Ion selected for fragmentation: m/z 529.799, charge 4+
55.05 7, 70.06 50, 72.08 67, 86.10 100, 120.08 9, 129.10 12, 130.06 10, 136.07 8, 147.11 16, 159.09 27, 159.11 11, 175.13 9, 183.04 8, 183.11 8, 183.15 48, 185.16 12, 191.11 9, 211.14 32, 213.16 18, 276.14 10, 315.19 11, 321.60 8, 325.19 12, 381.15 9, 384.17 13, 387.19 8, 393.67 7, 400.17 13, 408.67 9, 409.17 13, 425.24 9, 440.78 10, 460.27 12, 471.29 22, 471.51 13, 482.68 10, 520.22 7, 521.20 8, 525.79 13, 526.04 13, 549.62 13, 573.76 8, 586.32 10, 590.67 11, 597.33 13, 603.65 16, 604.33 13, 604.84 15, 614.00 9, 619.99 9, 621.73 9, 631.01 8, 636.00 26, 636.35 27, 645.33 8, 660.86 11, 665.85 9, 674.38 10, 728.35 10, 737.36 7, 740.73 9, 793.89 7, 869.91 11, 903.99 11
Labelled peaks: 147.11: y1+, 471.29: y4+, 586.32: y5+, 604.33: y10++, 660.86: y11++, 903.99: y15++, 636.00: y16+++, 211.14: b2+, 645.33: b11++, 183.15: a2+, 213.16: int IV, 325.19: int PNL, 70.06: immonium P, 72.08: immonium V, 86.10: immonium L/I, 159.09: immonium W
ID: PIVSVNWLHENLKDPNLK [low, 40%]

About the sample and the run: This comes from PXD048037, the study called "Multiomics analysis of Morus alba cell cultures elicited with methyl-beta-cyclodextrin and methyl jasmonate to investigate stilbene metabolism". The material is from Morus alba. Recorded for this sample: material: suspension culture cells; extract: total protein, phenol extraction, tryptic digest; time: 24 h. Peptides were produced with trypsin as the protease. Fragmentation by CID; spectra measured on 6550 iFunnel Q-TOF LC/MS.